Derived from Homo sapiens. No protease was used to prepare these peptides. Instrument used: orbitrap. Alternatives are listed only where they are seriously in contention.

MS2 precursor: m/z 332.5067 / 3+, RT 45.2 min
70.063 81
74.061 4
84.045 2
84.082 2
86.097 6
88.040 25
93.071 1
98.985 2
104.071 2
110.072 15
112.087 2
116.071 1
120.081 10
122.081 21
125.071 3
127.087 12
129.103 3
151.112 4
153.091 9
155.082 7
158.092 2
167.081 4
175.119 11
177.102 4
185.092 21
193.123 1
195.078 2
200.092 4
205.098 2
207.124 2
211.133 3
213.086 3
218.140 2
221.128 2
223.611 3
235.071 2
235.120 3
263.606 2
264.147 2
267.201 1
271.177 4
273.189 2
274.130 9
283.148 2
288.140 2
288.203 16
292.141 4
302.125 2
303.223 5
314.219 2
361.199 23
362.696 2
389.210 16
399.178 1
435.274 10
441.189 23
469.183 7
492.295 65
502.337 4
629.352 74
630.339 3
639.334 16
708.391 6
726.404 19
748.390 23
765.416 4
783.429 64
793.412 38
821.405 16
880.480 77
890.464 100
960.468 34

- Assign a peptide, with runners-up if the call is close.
  1. DPGPHGFLR [very high, 99%]

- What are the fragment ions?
    175.119 y1
  288.203 y2
  435.274 y3
  218.140 y3++
  492.295 y4
  629.352 y5
  726.404 y6
  783.429 y7
  880.480 y8
  213.086 b2
  821.405 b8
  158.092 y1-NH3
  271.177 y2-NH3
  195.078 b2-H2O
  88.040 a1
  185.092 a2
  127.087 PG-CO internal
  155.082 PG internal
  177.102 GF-CO internal
  205.098 GF internal
  207.124 PH-CO internal
  235.120 PH internal
  292.141 GPH internal
  70.063 immonium P
  86.097 immonium L/I
  110.072 immonium H
  112.087 immonium R-NH3
  120.081 immonium F

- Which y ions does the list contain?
  y1, y2, y3, y4, y5, y6, y7 and y8.

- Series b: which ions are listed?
  b2 and b8.

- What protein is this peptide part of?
  Calpain-7 (CAPN7, Q9Y6W3), residues 751 to 759.

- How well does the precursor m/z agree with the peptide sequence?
  The m/z calculates to 332.5068, so the error is -0.2 ppm.